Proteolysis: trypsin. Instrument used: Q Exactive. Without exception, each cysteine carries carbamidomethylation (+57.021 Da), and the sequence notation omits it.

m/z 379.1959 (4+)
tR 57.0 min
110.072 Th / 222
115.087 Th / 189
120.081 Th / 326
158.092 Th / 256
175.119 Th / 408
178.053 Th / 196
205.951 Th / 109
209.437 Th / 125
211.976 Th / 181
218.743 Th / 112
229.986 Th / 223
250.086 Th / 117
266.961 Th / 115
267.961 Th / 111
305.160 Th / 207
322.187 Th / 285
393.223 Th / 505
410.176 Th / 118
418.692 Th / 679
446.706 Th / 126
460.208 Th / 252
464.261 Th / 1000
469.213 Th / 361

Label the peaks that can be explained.
H immonium (110.07), F immonium (120.08), a2 (158.09), y1 (175.12), y2-NH3 (305.16), y2 (322.19), y3 (393.22), b7-NH3^2 (410.18), b7^2 (418.69), b8-H2O^2 (460.21), y4 (464.26), b8^2 (469.21)

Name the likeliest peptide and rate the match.
NAHDRQNTLAAFR (prob. 99%)

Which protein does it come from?
Uncharacterized protein (C3747_255g30, A0A2V2VJJ4, Trypanosoma cruzi), residues 1033 to 1045; the same sequence is also encoded elsewhere (other genes: 3).

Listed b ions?
b7 and b8.

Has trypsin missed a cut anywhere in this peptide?
1 altogether: after R5.

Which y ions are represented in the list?
y1, y2, y3 and y4.